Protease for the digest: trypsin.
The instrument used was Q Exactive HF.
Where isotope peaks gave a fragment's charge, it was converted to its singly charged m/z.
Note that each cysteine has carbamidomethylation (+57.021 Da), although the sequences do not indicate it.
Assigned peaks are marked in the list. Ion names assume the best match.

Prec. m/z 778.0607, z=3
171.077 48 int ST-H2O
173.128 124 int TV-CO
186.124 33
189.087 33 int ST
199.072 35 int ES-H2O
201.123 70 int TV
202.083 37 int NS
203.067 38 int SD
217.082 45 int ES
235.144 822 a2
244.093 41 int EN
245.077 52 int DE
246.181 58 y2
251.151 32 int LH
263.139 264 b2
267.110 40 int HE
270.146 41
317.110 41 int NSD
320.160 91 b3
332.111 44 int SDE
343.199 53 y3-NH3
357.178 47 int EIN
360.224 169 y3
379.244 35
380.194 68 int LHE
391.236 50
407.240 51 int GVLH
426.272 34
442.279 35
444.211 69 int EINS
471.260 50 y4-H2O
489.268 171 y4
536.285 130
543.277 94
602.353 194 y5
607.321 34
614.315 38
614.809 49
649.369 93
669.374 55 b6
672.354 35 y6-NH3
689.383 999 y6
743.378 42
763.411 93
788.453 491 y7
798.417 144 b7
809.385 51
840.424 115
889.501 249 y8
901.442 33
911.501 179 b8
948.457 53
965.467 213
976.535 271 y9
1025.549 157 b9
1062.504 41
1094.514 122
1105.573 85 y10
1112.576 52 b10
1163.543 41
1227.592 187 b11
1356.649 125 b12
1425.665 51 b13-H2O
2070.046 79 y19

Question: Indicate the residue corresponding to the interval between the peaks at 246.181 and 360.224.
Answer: That is a gap of 114.043, so it matches asparagine (N) (residue mass 114.043).

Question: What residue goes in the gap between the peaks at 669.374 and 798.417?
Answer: The gap equals 129.043 and corresponds to glutamate (E), which has a residue mass of 129.043.

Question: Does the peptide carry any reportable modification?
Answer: No, none.

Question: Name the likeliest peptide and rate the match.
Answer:
* YVGVLHEINSDESTVSLENVK (confidence 99%)